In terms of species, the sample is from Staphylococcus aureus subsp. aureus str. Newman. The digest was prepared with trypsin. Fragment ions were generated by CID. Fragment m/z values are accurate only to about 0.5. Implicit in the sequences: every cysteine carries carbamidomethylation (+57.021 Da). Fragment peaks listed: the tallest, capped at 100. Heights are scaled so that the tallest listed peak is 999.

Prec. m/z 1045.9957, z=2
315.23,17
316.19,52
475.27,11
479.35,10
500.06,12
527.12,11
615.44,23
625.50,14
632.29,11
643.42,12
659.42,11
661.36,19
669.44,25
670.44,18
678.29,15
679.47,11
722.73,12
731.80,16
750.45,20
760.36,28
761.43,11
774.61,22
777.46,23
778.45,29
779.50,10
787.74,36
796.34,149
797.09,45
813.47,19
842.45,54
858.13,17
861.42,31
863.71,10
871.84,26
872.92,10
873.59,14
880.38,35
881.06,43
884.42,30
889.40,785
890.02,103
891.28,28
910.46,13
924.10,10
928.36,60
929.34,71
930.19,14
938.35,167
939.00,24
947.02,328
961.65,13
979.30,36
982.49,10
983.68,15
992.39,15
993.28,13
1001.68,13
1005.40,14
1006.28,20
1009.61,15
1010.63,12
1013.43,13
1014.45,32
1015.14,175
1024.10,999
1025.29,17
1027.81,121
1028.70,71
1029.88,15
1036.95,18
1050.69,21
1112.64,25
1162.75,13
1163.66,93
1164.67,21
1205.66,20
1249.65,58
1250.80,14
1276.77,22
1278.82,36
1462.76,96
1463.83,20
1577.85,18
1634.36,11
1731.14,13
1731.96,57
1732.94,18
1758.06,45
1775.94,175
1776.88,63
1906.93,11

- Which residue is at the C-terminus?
  Arginine, R.

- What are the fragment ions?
  316.19 (y2 +MR[Label:13C(6)15N(4)]), 632.29 (y5 +NSD), 842.45 (y7 +PI), 1050.69 (y9 +AH), 1163.66 (y10 +I), 861.42 (y14^2+), 889.40 (y15^2+ +G), 947.02 (y16^2+ +D), 928.36 (b8), 1112.64 (b10 +IA), 1249.65 (b11 +H), 1775.94 (b16), 1906.93 (b17 +M), 615.44 (y5-NH3), 796.34 (b7-NH3), 938.35 (y16-H2O^2+ or y16-NH3^2+), 1164.67 (y10 isotope), 1250.80 (b11 isotope), 1776.88 (b16 isotope)

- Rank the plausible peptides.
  {"TPDGEFR[Label:13C(6)15N(4)]DIAHPINSDMR[Label:13C(6)15N(4)]": "99%"}

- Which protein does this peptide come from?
  Putative septation protein SpoVG (spoVG, A6QEF1), residues 52 to 69.

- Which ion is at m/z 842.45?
  The signal at m/z 842.45 corresponds to y7, namely the last 7 residues (PINSDMR), charge 1+.

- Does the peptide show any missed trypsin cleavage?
  There are none.